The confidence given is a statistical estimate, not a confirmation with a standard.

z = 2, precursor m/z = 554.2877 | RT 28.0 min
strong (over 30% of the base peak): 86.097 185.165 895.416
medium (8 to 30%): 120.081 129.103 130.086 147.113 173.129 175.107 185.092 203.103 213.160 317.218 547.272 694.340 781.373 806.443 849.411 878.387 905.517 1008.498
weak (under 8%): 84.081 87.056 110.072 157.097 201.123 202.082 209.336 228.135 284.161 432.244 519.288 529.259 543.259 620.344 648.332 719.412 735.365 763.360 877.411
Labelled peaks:
  84.081 imm K-17
  86.097 imm L/I
  87.056 imm N
  120.081 imm F
  129.103 y1-18
  130.086 y1-17
  147.113 y1
  185.165 a2
  202.082 internal-NS
  213.160 b2
  228.135 internal-LN
  317.218 y3
  432.244 y4
  529.259 y5-18
  547.272 y5
  694.340 y6
  763.360 y7-18
  781.373 y7
  877.411 y8-18
  878.387 y8-17
  895.416 y8
  1008.498 y9
Sequences that fit:
* VLNSFS[Formyl]DGLK: 0.90
Formula: C49H78N12O17; Intensity explained: 78%; Backbone bonds with an ion: 8 of 9; Order not shown by the fragments: G8-L9

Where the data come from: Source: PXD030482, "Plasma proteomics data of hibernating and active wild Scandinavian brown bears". Taxonomy: Ursus arctos arctos. EDTA plasma denatured with deoxycholate, reduced, alkylated, 50K MWCO filtration, permeate trypsin digested, StageTip desalted; nanoLC (C18, 60 min gradient) Q Exactive HF, data-dependent top-20 HCD, positive mode. The peptides come from proteins digested with trypsin. Spectra from Q Exactive HF, fragmentation method HCD.